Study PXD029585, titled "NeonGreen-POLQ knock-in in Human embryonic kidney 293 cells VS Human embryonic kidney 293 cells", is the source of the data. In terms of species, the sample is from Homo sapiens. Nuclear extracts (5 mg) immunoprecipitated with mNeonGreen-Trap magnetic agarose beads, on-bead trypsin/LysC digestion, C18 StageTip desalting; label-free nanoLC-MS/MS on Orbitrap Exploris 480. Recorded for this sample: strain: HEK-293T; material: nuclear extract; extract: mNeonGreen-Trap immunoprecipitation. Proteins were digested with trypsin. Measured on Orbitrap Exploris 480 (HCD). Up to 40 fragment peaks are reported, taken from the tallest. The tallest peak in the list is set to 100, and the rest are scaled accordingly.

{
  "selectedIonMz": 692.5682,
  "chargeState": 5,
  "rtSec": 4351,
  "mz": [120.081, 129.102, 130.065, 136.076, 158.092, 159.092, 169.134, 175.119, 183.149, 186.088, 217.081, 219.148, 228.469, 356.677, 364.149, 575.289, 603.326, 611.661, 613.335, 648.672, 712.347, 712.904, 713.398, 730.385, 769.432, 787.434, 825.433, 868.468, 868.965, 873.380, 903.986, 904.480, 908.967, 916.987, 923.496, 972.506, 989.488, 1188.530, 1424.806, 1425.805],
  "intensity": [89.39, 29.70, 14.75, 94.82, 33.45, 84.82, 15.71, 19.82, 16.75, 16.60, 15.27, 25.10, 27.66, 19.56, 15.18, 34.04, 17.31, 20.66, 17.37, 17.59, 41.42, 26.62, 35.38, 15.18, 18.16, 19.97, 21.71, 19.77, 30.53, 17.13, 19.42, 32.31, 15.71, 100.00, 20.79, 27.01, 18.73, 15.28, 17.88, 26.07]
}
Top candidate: APAPLYVGPGVSEFIQPYLNSHYKETTVPRK [tentative]
Observed mass: 3457.805 Da
Explained peaks: 120.08 is imm(F), 129.10 is y1-18, 136.08 is imm(Y), 364.15 is internal-SEF, 611.66 is y15^3+, 613.34 is b6, 730.39 is y12^2+, 769.43 is b8, 868.47 is y14^2+, 868.97 is y14^2+ M+1, 916.99 is y15^2+, 923.50 is b10, 972.51 is y16-17^2+
Apparently also in the isolation window: NAQGKDQMWYEDALASSHPIILYLHGNAGTR, charge 5, m/z 692.14; its peaks: 175.12 is y1, 186.09 is b2, 575.29 is y6, 712.35 is y7, 825.43 is y8, 1424.81 is y13